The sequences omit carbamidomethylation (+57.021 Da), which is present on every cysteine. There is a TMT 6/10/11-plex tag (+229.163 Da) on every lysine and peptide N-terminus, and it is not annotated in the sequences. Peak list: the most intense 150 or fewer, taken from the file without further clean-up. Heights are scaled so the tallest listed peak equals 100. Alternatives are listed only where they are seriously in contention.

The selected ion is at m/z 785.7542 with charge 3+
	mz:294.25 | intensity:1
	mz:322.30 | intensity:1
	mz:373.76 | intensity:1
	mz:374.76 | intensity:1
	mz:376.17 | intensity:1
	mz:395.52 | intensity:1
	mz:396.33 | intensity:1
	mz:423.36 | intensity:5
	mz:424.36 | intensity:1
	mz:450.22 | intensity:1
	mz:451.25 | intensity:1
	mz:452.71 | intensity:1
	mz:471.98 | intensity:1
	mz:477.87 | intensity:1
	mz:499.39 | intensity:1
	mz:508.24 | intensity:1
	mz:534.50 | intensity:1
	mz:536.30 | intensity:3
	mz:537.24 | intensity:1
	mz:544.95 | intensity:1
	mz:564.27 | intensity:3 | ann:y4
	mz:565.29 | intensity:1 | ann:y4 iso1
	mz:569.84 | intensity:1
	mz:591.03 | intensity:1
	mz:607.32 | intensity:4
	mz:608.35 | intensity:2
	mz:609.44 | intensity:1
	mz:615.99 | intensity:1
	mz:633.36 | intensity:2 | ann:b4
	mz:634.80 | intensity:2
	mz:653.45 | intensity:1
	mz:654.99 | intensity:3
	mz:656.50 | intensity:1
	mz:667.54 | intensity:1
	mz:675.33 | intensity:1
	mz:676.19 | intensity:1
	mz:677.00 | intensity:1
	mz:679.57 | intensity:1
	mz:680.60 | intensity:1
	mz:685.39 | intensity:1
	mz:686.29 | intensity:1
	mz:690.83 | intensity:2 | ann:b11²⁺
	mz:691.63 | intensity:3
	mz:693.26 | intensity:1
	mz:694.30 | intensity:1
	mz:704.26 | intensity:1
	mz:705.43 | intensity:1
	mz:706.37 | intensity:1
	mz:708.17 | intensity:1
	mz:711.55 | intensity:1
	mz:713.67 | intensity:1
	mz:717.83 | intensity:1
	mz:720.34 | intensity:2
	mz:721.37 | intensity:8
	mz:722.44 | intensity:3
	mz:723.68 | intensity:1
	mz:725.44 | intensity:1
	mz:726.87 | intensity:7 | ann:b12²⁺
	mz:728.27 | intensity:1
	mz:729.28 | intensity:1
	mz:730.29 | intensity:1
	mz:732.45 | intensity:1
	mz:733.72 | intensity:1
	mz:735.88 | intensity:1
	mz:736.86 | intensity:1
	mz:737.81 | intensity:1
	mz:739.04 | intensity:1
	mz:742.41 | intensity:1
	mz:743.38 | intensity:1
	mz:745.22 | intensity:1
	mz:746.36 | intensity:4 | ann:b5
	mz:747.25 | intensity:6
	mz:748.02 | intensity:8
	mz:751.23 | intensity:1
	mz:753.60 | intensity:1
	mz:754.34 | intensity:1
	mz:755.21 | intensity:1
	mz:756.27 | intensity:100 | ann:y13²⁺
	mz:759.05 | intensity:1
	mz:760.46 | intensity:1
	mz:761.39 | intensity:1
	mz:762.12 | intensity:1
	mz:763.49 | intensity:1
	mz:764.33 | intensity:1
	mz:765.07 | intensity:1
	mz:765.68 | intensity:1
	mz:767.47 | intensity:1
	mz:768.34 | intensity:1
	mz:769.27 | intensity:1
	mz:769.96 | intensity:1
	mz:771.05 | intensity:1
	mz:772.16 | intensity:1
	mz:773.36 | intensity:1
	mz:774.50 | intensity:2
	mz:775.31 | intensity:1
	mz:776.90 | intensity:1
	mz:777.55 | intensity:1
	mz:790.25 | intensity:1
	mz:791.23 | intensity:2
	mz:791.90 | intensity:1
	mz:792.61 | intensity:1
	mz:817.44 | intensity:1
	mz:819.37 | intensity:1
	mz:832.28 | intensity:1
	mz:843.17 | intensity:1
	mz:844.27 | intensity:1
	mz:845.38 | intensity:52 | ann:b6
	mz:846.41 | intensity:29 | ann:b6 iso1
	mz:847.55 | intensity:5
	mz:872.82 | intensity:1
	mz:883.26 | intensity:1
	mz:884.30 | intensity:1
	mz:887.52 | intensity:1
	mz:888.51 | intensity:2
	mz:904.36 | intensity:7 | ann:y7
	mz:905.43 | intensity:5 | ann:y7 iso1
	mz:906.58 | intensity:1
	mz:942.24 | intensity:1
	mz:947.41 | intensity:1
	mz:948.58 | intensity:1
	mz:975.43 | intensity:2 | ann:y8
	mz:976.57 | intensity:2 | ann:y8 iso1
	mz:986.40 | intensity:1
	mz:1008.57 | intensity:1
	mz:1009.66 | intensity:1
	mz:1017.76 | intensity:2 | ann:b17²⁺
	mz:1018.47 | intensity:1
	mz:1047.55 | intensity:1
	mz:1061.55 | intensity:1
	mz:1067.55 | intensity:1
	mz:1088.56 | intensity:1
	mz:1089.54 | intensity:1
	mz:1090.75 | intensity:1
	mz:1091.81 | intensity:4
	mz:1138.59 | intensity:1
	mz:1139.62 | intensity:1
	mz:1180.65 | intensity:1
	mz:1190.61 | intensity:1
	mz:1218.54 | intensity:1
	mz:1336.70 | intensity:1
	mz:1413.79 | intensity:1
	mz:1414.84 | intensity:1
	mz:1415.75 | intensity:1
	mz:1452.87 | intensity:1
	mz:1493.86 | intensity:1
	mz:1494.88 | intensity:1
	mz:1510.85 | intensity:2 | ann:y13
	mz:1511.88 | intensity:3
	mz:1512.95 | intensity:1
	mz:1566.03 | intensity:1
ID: AMSNLVPPVELANPENQFR - very likely, 90%
Modified residues: only the fixed ones
Calculated mass: 2354.2256 Da
Precursor error: +6.5 ppm
Bond coverage: 7 of 18
From protein: Guanine nucleotide-binding protein G(s) subunit alpha isoforms short (GNAS, P63092)
Position in protein: 109-127
Organism: Homo sapiens
Peptide ends: one end was not made by the enzyme
Order not shown by the fragments: A1-N4, P7-L11, N13-E15, N16-Q17, F18-R19

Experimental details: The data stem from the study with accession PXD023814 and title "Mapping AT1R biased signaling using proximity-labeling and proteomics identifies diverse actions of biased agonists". Sample species: Homo sapiens. The sample: material: cells (streptavidin-enriched proximity-labeled proteins); genotype: doxycycline-inducible AT1R-APEX overexpression; extract: biotin-streptavidin enrichment; method: TMT multiplexed labeling, Orbitrap. The digestion used trypsin. Ion dissociation was performed by CID. Fragment masses are of low resolution, good to about 0.5 m/z.